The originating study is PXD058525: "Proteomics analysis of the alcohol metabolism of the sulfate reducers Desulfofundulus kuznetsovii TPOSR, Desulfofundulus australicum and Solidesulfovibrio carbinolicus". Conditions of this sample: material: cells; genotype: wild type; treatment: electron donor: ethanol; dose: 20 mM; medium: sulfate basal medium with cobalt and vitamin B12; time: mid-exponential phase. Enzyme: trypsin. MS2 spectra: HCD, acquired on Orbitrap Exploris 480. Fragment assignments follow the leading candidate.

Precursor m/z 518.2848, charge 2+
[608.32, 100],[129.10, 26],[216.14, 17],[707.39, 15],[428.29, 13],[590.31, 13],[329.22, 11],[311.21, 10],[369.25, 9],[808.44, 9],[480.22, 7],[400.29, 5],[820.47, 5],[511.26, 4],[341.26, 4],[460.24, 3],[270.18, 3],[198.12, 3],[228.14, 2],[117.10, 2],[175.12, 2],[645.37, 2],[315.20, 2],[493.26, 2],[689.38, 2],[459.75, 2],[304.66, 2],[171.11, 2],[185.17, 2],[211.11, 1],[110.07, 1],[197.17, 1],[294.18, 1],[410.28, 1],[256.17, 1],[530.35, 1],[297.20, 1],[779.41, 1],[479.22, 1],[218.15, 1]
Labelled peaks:
* 175.12 = y1
* 211.11 = b2-NH3
* 228.14 = b2
* 459.75 = y7-H2O^2
* 460.24 = y7-NH3^2
* 530.35 = y4
* 645.37 = y5
* 808.44 = y6
Sequence: VQYDQVKR (90%)
Modified residues: none | Calculated mass: 1034.5509 Da | Bonds covered: 4 of 7 | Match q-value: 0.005 | From protein: Initiator Rep protein WH1 domain-containing protein (C3Y92_20650, A0A4P6I6C8) | Protein positions: 93-100 | Order not fixed by the main ion series: V1-Q2, Q5-K7